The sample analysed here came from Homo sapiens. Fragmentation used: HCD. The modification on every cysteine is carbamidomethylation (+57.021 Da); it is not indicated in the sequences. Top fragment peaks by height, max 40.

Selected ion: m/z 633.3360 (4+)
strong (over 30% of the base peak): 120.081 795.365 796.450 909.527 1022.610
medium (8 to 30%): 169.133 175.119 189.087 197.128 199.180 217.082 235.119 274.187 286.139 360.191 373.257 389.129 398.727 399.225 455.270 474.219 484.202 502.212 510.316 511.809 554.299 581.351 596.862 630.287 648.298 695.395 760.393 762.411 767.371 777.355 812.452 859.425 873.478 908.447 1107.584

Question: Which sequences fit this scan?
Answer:
#1 PVYSGSGFIVSEDGLIITNAHVVR - 99%

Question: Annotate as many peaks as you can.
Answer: y1 at 175.119, y2 at 274.187, y3 at 373.257, y4 at 510.316, y5 at 581.351, y6 at 695.395, y7 at 796.450, y7^2+ at 398.727, y8 at 909.527, y8^2+ at 455.270, y9 at 1022.610, y9^2+ at 511.809, y11^2+ at 596.862, y14^2+ at 762.411, b2 at 197.128, b3 at 360.191, b7 at 648.298, b8 at 795.365, b9 at 908.447, b7-H2O at 630.287, b8-H2O at 777.355, a2 at 169.133, a8 at 767.371, internal-SE-CO at 189.087, internal-SE at 217.082, internal-DGL at 286.139, internal-SEDG at 389.129, internal-DGLI at 399.225, imm. F at 120.081

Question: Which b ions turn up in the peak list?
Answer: b2, b3, b7, b8 and b9.

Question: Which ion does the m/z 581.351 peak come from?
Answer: The annotation at m/z 581.351 is y5, which stands for the last 5 residues (AHVVR), charge 1+.